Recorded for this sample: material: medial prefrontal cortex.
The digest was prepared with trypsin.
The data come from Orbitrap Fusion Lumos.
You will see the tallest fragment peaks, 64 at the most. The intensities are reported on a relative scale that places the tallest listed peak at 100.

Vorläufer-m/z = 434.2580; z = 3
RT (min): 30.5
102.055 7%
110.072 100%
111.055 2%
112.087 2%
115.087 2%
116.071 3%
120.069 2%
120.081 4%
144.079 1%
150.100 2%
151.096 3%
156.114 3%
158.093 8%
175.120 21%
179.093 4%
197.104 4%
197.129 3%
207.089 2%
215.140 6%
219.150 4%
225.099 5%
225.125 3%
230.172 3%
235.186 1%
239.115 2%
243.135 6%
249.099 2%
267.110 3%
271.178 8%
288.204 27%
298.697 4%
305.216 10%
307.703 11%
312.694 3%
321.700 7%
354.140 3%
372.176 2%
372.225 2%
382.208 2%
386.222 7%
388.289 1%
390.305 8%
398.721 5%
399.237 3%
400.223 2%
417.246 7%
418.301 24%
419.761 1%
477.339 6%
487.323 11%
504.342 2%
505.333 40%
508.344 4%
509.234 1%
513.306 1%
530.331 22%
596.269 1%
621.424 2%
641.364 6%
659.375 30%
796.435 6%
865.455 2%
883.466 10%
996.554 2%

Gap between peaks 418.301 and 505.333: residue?
The gap comes to 87.032. The residue that fits is serine (S), residue mass 87.032.

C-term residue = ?
R (arginine).

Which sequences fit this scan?
[TMTpro]-LSHELELR
Estimated probability: 99%

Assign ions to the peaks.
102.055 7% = imm E
110.072 100% = imm H
111.055 2% = unknown
112.087 2% = imm R-NH3
115.087 2% = unknown
116.071 3% = unknown
120.069 2% = unknown
120.081 4% = unknown
144.079 1% = unknown
150.100 2% = unknown
151.096 3% = unknown
156.114 3% = unknown
158.093 8% = y1-NH3
175.120 21% = y1
179.093 4% = unknown
197.104 4% = internal-SH-CO
197.129 3% = unknown
207.089 2% = internal-SH-H2O
215.140 6% = internal-EL-CO
219.150 4% = unknown
225.099 5% = internal-SH
225.125 3% = internal-EL-H2O
230.172 3% = unknown
235.186 1% = unknown
239.115 2% = internal-HE-CO
243.135 6% = internal-EL
249.099 2% = internal-HE-H2O
267.110 3% = internal-HE
271.178 8% = y2-NH3
288.204 27% = y2
298.697 4% = unknown
305.216 10% = whole tag
307.703 11% = unknown
312.694 3% = b3-H2O²⁺
321.700 7% = b3²⁺
354.140 3% = internal-SHE
372.176 2% = internal-ELE
372.225 2% = unknown
382.208 2% = unknown
386.222 7% = b4²⁺
388.289 1% = unknown
390.305 8% = a1
398.721 5% = y6²⁺
399.237 3% = y3-H2O
400.223 2% = y3-NH3
417.246 7% = y3
418.301 24% = b1
419.761 1% = unknown
477.339 6% = a2
487.323 11% = b2-H2O
504.342 2% = unknown
505.333 40% = b2
508.344 4% = unknown
509.234 1% = internal-HELE
513.306 1% = y4-NH3
530.331 22% = y4
596.269 1% = unknown
621.424 2% = unknown
641.364 6% = y5-H2O
659.375 30% = y5
796.435 6% = y6
865.455 2% = y7-H2O
883.466 10% = y7
996.554 2% = unknown

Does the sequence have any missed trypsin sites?
Count: 0.